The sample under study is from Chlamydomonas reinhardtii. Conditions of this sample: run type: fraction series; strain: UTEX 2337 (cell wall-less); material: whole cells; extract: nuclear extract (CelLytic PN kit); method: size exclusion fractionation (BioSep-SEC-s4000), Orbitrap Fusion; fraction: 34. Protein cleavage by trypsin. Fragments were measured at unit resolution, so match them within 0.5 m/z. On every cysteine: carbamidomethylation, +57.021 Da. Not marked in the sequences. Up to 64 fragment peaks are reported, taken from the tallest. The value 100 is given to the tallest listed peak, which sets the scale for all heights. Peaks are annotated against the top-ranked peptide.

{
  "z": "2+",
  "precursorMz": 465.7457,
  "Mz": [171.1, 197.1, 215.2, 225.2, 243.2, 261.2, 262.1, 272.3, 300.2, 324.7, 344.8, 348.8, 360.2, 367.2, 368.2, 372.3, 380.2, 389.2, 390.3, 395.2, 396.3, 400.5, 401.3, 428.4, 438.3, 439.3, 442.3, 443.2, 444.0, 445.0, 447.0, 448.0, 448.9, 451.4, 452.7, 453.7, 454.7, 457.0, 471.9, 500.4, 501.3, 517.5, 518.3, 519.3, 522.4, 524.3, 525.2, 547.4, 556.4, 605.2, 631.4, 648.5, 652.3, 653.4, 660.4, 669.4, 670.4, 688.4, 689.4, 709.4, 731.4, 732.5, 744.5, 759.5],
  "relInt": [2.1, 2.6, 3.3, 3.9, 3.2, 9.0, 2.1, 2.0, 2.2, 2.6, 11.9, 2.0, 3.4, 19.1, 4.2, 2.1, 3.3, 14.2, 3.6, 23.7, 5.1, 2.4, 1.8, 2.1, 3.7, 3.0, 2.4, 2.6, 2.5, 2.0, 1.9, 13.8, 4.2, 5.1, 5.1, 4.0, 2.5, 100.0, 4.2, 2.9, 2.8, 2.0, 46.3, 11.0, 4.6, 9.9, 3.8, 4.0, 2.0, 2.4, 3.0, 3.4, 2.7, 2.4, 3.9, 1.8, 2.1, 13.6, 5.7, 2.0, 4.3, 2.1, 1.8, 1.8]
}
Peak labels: 261.2 (y3 +GGK), 389.2 (y4 +Q), 518.3 (y5 +E), 631.4 (y6 +L), 688.4 (y7 +G), 344.8 (y7^2+), 300.2 (b3 +ELG), 500.4 (y5-H2O), 225.2 (b2-H2O), 395.2 (b4-H2O), 524.3 (b5-H2O), 652.3 (b6-H2O), 709.4 (b7-H2O), 215.2 (a2), 272.3 (a3), 457.0 (parent-H2O^2+), 390.3 (y4 iso1), 396.3 (b4-H2O iso1), 519.3 (y5 iso1), 525.2 (b5-H2O iso1), 689.4 (y7 iso1)
Best match: ELGLEQGGK (confidence 99%)
Modified residues: none; Chemical formula: C39H67N11O15; Monoisotopic mass: 929.4818 Da; Error: -5.3 ppm; Backbone bonds with an ion: 5 of 8; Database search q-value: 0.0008; From protein: Uncharacterized protein (CHLRE_03g176100v5, A8IDY8); Taxon: Chlamydomonas reinhardtii; Stretches of unproven order: E1-L2, G7-K9